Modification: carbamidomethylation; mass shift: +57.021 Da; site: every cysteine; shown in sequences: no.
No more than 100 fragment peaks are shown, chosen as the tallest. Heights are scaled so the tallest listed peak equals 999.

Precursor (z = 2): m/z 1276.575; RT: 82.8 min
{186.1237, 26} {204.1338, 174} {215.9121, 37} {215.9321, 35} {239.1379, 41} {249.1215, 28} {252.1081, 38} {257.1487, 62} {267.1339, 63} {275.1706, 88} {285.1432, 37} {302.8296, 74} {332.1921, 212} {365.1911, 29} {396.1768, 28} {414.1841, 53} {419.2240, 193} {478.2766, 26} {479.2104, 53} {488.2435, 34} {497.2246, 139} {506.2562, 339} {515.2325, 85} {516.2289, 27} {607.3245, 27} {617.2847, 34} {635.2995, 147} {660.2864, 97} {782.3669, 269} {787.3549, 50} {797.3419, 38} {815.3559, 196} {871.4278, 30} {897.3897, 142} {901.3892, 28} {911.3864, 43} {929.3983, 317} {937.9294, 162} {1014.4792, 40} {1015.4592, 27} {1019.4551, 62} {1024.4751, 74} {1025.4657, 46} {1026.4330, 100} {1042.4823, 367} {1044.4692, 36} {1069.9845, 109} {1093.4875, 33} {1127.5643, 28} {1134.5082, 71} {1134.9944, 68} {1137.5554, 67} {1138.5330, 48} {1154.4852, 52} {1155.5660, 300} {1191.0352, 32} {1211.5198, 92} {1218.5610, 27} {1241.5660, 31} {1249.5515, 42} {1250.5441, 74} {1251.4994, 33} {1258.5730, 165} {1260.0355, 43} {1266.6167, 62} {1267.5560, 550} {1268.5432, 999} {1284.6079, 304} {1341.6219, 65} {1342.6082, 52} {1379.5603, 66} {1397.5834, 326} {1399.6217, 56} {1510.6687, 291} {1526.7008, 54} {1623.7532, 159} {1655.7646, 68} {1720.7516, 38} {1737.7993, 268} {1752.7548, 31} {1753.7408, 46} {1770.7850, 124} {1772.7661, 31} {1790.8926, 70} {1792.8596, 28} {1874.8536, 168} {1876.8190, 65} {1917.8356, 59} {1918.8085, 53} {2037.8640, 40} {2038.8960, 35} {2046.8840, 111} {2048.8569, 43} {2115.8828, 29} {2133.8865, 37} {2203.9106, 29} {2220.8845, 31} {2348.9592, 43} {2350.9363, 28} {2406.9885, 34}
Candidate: (ac)-EIETYHNLLEGGQEDFESSGAGK
Match confidence: 75%
Other candidates: something unlisted (prob. 25%)
Observed mass: 2551.135 Da
Peak annotations: 186.1237 y2-H2O+ | 204.1338 y2+ | 252.1081 internal HN | 257.1487 a2+ | 267.1339 b2-H2O+ | 275.1706 y3+ | 285.1432 b2+ | 332.1921 y4+ | 365.1911 internal HNL | 396.1768 b3-H2O+ | 414.1841 b3+ | 419.2240 y5+ | 478.2766 internal HNLL | 488.2435 y6-H2O+ | 497.2246 b4-H2O+ | 506.2562 y6+ | 515.2325 b4+ | 617.2847 y7-H2O+ | 635.2995 y7+ | 660.2864 b5-H2O+ | 782.3669 y8+ | 797.3419 b6-H2O+ | 815.3559 b6+ | 897.3897 y9+ | 911.3864 b7-H2O+ | 929.3983 b7+ | 937.9294 y18++ | 1019.4551 y19++ | 1024.4751 b8-H2O+ | 1025.4657 b8-NH3+ | 1026.4330 y10+ | 1042.4823 b8+ | 1069.9845 y20++ | 1127.5643 a9+ | 1134.5082 y21++ | 1137.5554 b9-H2O+ | 1138.5330 b9-NH3+ | 1154.4852 y11+ | 1155.5660 b9+ | 1191.0352 y22++ | 1211.5198 y12+ | 1250.5441 y13-H2O+ | 1251.4994 y13-NH3+ | 1266.6167 b10-H2O+ | 1267.5560 prec-H2O++ | 1268.5432 y13+ | 1284.6079 b10+ | 1341.6219 b11+ | 1379.5603 y14-H2O+ | 1397.5834 y14+ | 1510.6687 y15+ | 1526.7008 b13+ | 1623.7532 y16+ | 1655.7646 b14+ | 1720.7516 y17-NH3+ | 1737.7993 y17+ | 1752.7548 b15-H2O+ | 1753.7408 b15-NH3+ | 1770.7850 b15+ | 1874.8536 y18+ | 1917.8356 b16+ | 2046.8840 b17+ | 2115.8828 b18-H2O+ | 2133.8865 b18+ | 2203.9106 b19-NH3+

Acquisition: The sample is from Mus musculus. The sample: strain: C57BL/6; material: jejunum enterocytes. Protease used: trypsin. Spectra were acquired by HCD fragmentation.